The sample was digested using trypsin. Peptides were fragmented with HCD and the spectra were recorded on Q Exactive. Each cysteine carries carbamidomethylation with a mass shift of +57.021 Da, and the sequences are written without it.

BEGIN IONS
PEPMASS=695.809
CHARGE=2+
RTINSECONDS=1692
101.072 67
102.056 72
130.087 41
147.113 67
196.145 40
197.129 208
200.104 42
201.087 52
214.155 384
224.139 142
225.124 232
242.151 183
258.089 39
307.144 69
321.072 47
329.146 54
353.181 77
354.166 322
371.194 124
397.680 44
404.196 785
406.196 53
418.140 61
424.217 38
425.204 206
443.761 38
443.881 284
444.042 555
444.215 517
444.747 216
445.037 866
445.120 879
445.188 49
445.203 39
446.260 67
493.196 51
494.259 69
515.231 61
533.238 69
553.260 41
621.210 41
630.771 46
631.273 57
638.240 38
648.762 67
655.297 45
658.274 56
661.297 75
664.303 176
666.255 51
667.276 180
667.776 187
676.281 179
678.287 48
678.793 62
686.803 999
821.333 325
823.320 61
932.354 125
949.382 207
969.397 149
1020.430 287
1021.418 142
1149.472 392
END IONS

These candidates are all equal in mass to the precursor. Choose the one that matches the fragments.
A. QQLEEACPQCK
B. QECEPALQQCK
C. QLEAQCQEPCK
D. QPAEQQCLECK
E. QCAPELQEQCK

Answer: C
Match counts for b and y ions: 3 for A, 3 for B, 11 for C, 2 for D and 2 for E.

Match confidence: 0.99
Identified fragments:
147.113	y1
307.144	y2
404.196	y3
533.238	y4
661.297	y5
821.333	y6
949.382	y7
1020.430	y8
1149.472	y9
242.151	b2
371.194	b3
130.087	y1-17
515.231	y4-18
932.354	y7-17
224.139	b2-18
225.124	b2-17
353.181	b3-18
354.166	b3-17
424.217	b4-18
425.204	b4-17
553.260	b5-17
969.397	b8-18
101.072	a1
214.155	a2
686.803	precursor-18^2+
200.104	int AQ
201.087	int EA
258.089	int PC
329.146	int EAQ
418.140	int CQE
102.056	immonium E